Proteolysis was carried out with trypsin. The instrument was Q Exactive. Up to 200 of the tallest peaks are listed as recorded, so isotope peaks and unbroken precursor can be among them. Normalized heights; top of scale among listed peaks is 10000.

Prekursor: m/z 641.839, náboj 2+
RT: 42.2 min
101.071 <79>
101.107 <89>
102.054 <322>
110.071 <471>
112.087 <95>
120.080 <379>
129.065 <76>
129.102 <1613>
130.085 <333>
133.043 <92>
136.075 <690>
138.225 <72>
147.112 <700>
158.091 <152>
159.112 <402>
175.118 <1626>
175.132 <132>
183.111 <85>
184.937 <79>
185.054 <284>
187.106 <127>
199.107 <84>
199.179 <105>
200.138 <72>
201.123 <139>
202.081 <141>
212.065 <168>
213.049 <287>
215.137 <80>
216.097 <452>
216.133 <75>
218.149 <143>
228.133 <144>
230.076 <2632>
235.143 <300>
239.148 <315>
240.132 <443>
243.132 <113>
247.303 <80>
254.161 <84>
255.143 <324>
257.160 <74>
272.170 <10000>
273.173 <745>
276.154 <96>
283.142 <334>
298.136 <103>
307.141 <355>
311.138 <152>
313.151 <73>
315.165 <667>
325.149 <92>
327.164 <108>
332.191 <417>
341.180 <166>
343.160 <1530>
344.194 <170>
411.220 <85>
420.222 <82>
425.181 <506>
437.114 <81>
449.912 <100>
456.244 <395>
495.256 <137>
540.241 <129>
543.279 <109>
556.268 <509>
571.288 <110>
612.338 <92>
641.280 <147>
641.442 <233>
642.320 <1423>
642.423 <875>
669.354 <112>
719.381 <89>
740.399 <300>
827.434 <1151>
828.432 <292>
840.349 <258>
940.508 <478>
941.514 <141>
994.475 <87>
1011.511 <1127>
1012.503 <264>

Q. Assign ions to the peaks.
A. 101.071 = immonium Q, 101.107 = immonium K, 112.087 = immonium R-NH3, 158.091 = y1-NH3+, 175.118 = y1+, 183.111 = IS-H2O internal, 200.138 = NL-CO internal, 201.123 = IS internal, 202.081 = a2+, 212.065 = b2-H2O+, 213.049 = b2-NH3+, 216.097 = SQ internal, 228.133 = NL internal, 230.076 = b2+, 254.161 = y2-H2O+, 255.143 = y2-NH3+, 257.160 = QK internal, 272.170 = y2+, 273.173 = y2+ isotope, 315.165 = a3+, 325.149 = b3-H2O+, 341.180 = KPD internal, 343.160 = b3+, 344.194 = SQK internal, 456.244 = b4+, 543.279 = b5+, 612.338 = y5+, 740.399 = y6+, 827.434 = y7+, 828.432 = y7+ isotope, 994.475 = b9-NH3+, 1011.511 = b9+

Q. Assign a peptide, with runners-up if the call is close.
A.
1. DNLISQKPDPR (confidence 99%)

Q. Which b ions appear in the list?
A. b2, b3, b4, b5 and b9.

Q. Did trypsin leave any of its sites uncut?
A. Zero.

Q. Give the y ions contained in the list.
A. y1, y2, y5, y6 and y7.

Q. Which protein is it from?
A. Uncharacterized protein (MEDL_55050, A0A8S3UAU5), residues 239 to 249.